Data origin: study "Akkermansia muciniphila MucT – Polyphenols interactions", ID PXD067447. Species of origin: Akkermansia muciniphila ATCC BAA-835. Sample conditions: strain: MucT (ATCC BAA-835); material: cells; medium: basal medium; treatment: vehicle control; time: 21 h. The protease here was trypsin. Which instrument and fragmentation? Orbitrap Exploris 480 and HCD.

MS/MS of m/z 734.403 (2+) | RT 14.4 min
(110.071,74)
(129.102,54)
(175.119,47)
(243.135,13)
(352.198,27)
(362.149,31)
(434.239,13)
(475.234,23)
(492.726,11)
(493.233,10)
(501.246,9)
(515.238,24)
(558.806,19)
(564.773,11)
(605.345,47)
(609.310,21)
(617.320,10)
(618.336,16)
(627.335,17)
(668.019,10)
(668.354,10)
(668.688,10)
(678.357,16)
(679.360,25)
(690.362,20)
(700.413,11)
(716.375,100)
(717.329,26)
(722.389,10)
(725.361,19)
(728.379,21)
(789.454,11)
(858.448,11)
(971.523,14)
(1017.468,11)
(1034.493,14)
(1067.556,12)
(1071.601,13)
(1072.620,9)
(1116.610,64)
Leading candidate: TLHPMVHGGLLHR
Assignment confidence: good
Modifications: none
Matched intensity: 31%
Bonds covered: 4 of 12
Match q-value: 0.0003
Protein's organism: Akkermansia muciniphila
Observed mass: 1466.791 Da
Assignments:
  110.071 H immonium
  1116.610 y10
  175.119 y1
  352.198 b3
  679.360 b6
  558.806 y10++
  627.335 y11++
  789.454 y7